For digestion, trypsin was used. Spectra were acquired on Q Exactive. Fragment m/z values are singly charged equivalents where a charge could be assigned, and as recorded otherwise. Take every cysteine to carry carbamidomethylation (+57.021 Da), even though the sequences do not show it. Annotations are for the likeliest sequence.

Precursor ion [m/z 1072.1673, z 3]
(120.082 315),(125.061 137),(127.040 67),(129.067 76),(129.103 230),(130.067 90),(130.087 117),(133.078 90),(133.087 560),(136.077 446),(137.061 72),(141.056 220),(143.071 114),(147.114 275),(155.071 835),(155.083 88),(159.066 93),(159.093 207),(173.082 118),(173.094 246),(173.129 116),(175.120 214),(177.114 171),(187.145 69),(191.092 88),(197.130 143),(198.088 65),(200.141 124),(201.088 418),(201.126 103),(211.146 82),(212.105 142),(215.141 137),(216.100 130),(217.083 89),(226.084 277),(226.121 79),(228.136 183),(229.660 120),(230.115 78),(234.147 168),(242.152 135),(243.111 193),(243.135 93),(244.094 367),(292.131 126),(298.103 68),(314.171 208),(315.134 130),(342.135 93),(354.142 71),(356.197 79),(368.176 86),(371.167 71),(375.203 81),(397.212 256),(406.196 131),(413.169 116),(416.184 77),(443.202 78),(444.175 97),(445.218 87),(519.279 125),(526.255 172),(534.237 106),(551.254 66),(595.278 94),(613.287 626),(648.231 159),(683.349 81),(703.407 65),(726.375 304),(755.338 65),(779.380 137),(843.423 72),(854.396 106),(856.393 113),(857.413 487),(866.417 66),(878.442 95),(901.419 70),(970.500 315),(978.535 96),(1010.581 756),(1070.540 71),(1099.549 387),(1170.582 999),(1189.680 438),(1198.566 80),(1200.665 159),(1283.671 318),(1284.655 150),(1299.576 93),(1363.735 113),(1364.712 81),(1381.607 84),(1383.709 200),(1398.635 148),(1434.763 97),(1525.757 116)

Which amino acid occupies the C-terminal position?
K (lysine).

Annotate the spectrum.
y1-H2O = 129.103, y1-NH3 = 130.087, immonium Y = 136.077, y1 = 147.114, a2 = 173.094, b2 = 201.088, y2 = 234.147, b3-NH3 = 298.103, int. IAE = 314.171, b3 = 315.134, int. NQI = 356.197, int. HMV = 368.176, y3 = 397.212, a4 = 416.184, b4 = 444.175, int. AELM = 445.218, y4 = 526.255, int. YQNQ = 534.237, y5-H2O = 595.278, y5 = 613.287, y6 = 726.375, y7 = 857.413, y8 = 970.500, y9 = 1099.549, y10 = 1170.582, y11 = 1283.671, b13-NH3 = 1381.607, b13 = 1398.635, y13 = 1525.757

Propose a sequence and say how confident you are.
AENETGNMAIHMVYQNQIAELMLSEYSK
Confidence: almost certain, 99%

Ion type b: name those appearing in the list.
b2, b3, b4 and b13.

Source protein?
Rho GTPase-activating protein 15 (ARHGAP15, Q53QZ3), residues 441 to 468.